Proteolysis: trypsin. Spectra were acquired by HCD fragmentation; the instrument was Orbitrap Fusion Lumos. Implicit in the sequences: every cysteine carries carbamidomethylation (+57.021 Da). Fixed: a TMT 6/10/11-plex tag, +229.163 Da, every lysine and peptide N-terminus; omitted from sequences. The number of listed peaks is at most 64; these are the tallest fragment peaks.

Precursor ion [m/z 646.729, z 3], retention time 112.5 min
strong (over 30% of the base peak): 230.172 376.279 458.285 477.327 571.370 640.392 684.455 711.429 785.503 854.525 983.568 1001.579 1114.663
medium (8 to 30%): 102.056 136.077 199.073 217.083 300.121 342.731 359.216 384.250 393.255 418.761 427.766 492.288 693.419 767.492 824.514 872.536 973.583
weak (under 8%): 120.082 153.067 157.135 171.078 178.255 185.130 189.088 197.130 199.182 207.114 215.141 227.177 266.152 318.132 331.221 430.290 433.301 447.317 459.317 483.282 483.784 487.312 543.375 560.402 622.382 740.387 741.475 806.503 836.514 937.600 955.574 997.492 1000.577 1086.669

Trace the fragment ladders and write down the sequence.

The precursor's neutral mass is 1937.165 Da, given m/z 646.729 and charge 3+.

The y series goes from the C-terminus, and its starting value is water plus a proton (19.018):
y1 376.279: +357.261 = K(+229.16)
y2 477.327: +101.048 = T
y3 640.392: +163.065 = Y
y4 711.429: +71.037 = A
y5 824.514: +113.085 = L/I
y6 937.600: +113.086 = L/I
Gap between the last y ion and the whole peptide (MH+): 1000.57 = a gap that this step does not resolve

b series, N-terminal end first, starting from the mass of a proton (1.007):
b1 359.216: +358.209 = E with the terminal +229.16
b2 458.285: +99.069 = V
b3 571.370: +113.085 = L/I
b4 684.455: +113.085 = L/I
b5 785.503: +101.048 = T
b6 872.536: +87.033 = S
b7 1001.579: +129.043 = E
b8 1114.663: +113.084 = L/I

The matched peptide reads EVILTSELIAYTK and has a calculated mass of 1937.149 Da. The mass differences alone cannot distinguish L from I.

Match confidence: 0.99
Assignments: 376.279 y1 | 477.327 y2 | 640.392 y3 | 711.429 y4 | 824.514 y5 | 937.600 y6 | 359.216 b1 | 458.285 b2 | 571.370 b3 | 684.455 b4 | 785.503 b5 | 872.536 b6 | 1001.579 b7 | 1114.663 b8 | 459.317 y2-H2O | 622.382 y3-H2O | 693.419 y4-H2O | 806.503 y5-H2O | 767.492 b5-H2O | 854.525 b6-H2O | 983.568 b7-H2O | 331.221 a1 | 430.290 a2 | 543.375 a3 | 973.583 a7 | 1086.669 a8 | 157.135 int(IA-CO) | 171.078 int(TS-H2O) | 185.130 int(IA) | 189.088 int(TS) | 197.130 int(LT-H2O) | 199.073 int(SE-H2O) | 199.182 int(IL-CO) | 215.141 int(LT) | 217.083 int(SE) | 227.177 int(IL) | 300.121 int(TSE-H2O) | 318.132 int(TSE) | 102.056 imm E | 136.077 imm Y | 230.172 tag ion